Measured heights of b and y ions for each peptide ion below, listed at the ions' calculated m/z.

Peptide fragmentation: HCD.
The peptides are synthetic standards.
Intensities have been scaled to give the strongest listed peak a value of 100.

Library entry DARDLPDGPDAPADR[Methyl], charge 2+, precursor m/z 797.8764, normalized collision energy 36
BEGIN PEAKS
	187.0713 | 5 = b2
	189.1346 | 74 = y1
	343.1725 | 17 = b3
	458.1994 | 23 = b4
	543.2885 | 85 = y5
	571.2834 | 8 = b5
	646.2993 | 5 = b13++
	668.3362 | 25 = b6
	740.3630 | 60 = y14++
	783.3632 | 100 = b7
	812.3897 | 93 = y8
	937.4374 | 7 = b9
	1024.4694 | 38 = y10
	1052.4644 | 49 = b10
	1123.5015 | 6 = b11
	1137.5535 | 7 = y11
	1406.6183 | 7 = b14
END PEAKS

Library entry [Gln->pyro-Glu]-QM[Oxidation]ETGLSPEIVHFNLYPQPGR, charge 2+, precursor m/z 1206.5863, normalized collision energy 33
BEGIN PEAKS
	175.1190 | 10 = y1
	232.1404 | 3 = y2
	259.0747 | 18 = b2
	329.1932 | 40 = y3
	388.1173 | 8 = b3
	457.2518 | 6 = y4
	489.1650 | 15 = b4
	546.1865 | 38 = b5
	554.3045 | 100 = y5
	614.8147 | 9 = y10++
	659.2705 | 11 = b6
	717.3679 | 33 = y6
	720.8909 | 3 = y12++
	746.3026 | 14 = b7
	830.4519 | 13 = y7
	833.9387 | 25 = y14++
	877.4547 | 13 = y15++
	933.9967 | 2 = y16++
	944.4948 | 30 = y8
	962.5074 | 4 = y17++
	972.3979 | 2 = b9
	1013.0312 | 2 = y18++
	1091.5632 | 34 = y9
	1228.6222 | 51 = y10
	1321.6093 | 3 = b12
	1327.6906 | 28 = y11
	1440.7747 | 8 = y12
	1468.6777 | 2 = b13
	1569.8173 | 3 = y13
	1582.7206 | 2 = b14
	1666.8700 | 36 = y14
	1753.9020 | 12 = y15
	1858.8680 | 2 = b16
	1924.0076 | 1 = y17
END PEAKS

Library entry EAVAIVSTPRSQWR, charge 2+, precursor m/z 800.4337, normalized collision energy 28
BEGIN PEAKS
	175.1190 | 64 = y1
	201.0870 | 36 = b2
	300.1554 | 36 = b3
	361.1983 | 9 = y2
	371.1925 | 74 = b4
	484.2766 | 54 = b5
	509.2649 | 11 = y8++
	558.7991 | 13 = y9++
	576.2889 | 20 = y4
	583.3450 | 23 = b6
	615.3411 | 10 = y10++
	650.8597 | 16 = y11++
	700.3939 | 18 = y12++
	735.9124 | 100 = y13++
	771.4247 | 7 = b8
	829.4427 | 13 = y6
	1017.5225 | 23 = y8
	1024.5786 | 16 = b10
	1116.5908 | 26 = y9
	1425.7485 | 42 = b13
END PEAKS

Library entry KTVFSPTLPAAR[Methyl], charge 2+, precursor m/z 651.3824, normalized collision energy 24
BEGIN PEAKS
	189.1346 | 6 = y1
	230.1499 | 10 = b2
	329.2183 | 14 = b3
	370.2267 | 6 = y7++
	428.2616 | 15 = y4
	476.2867 | 23 = b4
	536.8111 | 1 = y10++
	563.3188 | 38 = b5
	587.3350 | 6 = y11++
	642.3933 | 73 = y6
	739.4461 | 100 = y7
	826.4781 | 68 = y8
	874.5033 | 11 = b8
	973.5466 | 55 = y9
	1072.6150 | 32 = y10
	1113.6302 | 5 = b11
	1173.6626 | 30 = y11
END PEAKS

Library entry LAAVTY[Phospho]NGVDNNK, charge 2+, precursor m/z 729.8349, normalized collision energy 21
BEGIN PEAKS
	147.1128 | 3 = y1
	185.1284 | 16 = b2
	256.1656 | 39 = b3
	261.1557 | 3 = y2
	355.2340 | 33 = b4
	375.1987 | 3 = y3
	456.2816 | 12 = b5
	490.2256 | 18 = y4
	552.7215 | 8 = y9++
	589.2940 | 2 = y5
	602.2557 | 33 = y10++
	637.7743 | 67 = y11++
	646.3155 | 10 = y6
	673.2928 | 15 = y12++
	699.3113 | 10 = b6
	760.3584 | 21 = y7
	813.3542 | 7 = b7
	969.4442 | 7 = b9
	1003.3881 | 32 = y8
	1084.4711 | 3 = b10
	1104.4358 | 100 = y9
	1203.5042 | 24 = y10
	1274.5413 | 12 = y11
END PEAKS

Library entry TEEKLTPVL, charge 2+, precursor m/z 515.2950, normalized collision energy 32
BEGIN PEAKS
	132.1019 | 100 = y1
	231.0975 | 90 = b2
	231.1703 | 15 = y2
	328.2231 | 44 = y3
	351.6871 | 6 = b6++
	360.1401 | 18 = b3
	400.2134 | 60 = b7++
	429.2708 | 14 = y4
	488.2351 | 12 = b4
	601.3192 | 33 = b5
	670.4498 | 3 = y6
	702.3668 | 98 = b6
	799.4924 | 27 = y7
	898.4880 | 32 = b8
	928.5350 | 5 = y8
END PEAKS

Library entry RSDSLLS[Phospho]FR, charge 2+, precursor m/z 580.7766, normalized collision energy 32
BEGIN PEAKS
	175.1190 | 77 = y1
	244.1404 | 8 = b2
	322.1874 | 88 = y2
	359.1674 | 100 = b3
	446.1994 | 6 = b4
	489.1857 | 4 = y3
	559.2834 | 31 = b5
	672.3675 | 24 = b6
END PEAKS